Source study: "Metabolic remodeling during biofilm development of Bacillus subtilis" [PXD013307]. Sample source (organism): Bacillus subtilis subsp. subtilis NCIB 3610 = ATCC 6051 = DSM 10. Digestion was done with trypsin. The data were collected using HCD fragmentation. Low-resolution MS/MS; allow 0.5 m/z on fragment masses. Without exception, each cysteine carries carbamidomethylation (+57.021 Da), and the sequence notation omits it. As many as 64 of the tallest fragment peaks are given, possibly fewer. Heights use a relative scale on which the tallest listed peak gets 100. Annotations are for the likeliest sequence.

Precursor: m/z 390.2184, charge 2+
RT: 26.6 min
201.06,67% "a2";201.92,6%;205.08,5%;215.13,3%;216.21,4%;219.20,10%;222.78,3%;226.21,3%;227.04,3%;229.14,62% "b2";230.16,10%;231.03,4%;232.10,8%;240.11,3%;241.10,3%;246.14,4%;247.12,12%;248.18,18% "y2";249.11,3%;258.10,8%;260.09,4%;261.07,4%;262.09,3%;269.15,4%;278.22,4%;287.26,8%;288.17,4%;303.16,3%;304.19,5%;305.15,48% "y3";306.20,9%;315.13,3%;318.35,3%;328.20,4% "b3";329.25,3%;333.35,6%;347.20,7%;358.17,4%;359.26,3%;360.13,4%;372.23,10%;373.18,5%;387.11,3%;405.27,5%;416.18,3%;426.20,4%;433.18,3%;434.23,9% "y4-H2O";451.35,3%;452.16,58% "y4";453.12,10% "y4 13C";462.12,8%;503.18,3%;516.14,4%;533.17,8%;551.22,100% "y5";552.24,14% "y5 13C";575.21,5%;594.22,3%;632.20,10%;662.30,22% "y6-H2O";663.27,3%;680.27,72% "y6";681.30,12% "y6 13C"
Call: VEVFGTK (0.99)
Bonds covered: 5 of 6; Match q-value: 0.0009; Organism: Bacillus subtilis; Measured neutral mass: 778.422 Da; Order not fixed by the main ion series: T6-K7